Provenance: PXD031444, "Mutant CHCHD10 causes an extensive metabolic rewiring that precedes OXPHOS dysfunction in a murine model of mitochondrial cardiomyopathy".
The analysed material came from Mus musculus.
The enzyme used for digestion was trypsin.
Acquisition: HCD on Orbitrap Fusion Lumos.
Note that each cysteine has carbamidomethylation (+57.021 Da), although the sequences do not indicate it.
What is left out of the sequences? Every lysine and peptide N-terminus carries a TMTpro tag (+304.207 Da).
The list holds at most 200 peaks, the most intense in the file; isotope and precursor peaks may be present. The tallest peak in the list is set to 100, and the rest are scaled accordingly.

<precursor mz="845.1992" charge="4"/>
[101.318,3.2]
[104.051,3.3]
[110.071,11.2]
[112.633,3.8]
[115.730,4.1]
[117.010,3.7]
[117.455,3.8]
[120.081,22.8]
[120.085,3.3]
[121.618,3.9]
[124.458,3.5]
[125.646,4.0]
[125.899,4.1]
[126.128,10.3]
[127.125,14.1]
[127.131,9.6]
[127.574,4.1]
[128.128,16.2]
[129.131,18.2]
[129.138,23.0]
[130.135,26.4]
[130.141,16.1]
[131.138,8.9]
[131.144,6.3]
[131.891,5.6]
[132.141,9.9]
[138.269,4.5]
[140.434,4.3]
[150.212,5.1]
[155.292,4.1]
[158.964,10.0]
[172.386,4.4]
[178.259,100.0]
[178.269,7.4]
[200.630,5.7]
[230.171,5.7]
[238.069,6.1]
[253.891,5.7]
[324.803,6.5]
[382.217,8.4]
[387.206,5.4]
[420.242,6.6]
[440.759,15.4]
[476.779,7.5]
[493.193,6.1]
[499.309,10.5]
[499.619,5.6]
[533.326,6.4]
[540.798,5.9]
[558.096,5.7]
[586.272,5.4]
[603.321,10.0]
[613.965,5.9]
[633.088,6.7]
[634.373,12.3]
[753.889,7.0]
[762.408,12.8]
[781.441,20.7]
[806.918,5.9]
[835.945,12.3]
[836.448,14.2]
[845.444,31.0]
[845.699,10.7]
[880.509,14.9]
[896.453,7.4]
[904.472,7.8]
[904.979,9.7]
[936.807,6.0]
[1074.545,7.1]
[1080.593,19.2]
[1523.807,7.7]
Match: DITFVAEFLTEHFNEAPDLYNRK
Reliability: fairly confident, 90%
Modified residues: only the fixed ones
Chemical formula: C143[13C]14H235N33[15N]4O45
Calculated monoisotopic mass: 3376.7589 Da
Precursor error: +2.6 ppm
Matched intensity: 50%
Bond coverage: 10 of 22
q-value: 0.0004
Protein match: Anaphase-promoting complex subunit 4 (Anapc4, Q91W96)
Location: 444-466
Fragment assignments: imm H at 110.071 | imm F at 120.081 | tag reporter at 126.128 | tag reporter at 127.125 | tag reporter at 127.131 | tag reporter at 128.128 | tag reporter at 129.131 | tag reporter at 129.138 | tag reporter at 130.135 | tag reporter at 130.141 | tag reporter at 131.138 | tag reporter at 131.144 | tag reporter at 132.141 | b1 at 420.242 | y5^2 at 499.309 | b2 at 533.326 | y12^3 at 603.321 | b3 at 634.373 | y10-NH3^2 at 753.889 | y10^2 at 762.408 | b4 at 781.441 | y11^2 at 835.945 | y11^2 isotope at 836.448 | b5 at 880.509 | y12^2 at 904.472 | y12^2 isotope at 904.979 | b7 at 1080.593 | y10 at 1523.807